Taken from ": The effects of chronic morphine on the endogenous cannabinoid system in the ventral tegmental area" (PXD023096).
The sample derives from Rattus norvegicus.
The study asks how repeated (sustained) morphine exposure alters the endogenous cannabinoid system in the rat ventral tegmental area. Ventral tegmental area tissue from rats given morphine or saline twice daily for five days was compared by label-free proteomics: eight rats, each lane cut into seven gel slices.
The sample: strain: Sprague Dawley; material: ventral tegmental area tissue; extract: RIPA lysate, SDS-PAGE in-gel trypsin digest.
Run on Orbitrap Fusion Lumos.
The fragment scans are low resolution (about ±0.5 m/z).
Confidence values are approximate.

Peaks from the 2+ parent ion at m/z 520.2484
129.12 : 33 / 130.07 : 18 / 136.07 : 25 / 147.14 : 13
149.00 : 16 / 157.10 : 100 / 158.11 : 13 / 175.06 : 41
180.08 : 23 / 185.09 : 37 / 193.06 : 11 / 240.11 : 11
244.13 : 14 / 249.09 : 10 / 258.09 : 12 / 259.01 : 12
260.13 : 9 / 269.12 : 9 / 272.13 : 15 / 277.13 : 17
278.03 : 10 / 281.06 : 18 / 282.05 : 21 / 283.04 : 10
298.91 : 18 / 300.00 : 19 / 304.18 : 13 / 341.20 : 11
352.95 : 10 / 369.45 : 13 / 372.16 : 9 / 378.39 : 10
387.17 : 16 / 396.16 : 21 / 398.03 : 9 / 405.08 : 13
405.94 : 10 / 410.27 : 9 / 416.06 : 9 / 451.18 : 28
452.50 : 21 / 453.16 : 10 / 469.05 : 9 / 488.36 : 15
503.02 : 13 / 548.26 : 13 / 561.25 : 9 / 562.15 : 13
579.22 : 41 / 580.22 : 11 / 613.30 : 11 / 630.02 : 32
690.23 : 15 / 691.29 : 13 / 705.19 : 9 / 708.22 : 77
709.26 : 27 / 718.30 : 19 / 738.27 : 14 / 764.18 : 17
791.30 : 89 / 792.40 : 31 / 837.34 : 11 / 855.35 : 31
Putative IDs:
#1 ALM[+15.9949]EQFER (near certain, 99%)
Explained intensity: 36%
Cleavages seen: 5 of 7
Species: Rattus norvegicus
Neutral mass: 1038.482 Da
Order not fixed by the main ion series: A1-L2, F6-E7
Assignments: 175.06 y1, 451.18 y3, 579.22 y4, 708.22 y5, 855.35 y6, 185.09 b2, 690.23 y5-H2O, 718.30 b6-H2O, 157.10 a2, 304.18 a3 or y2, 561.25 y4-H2O or a5, 837.34 y6-H2O or a7, 580.22 y4 13C, 709.26 y5 13C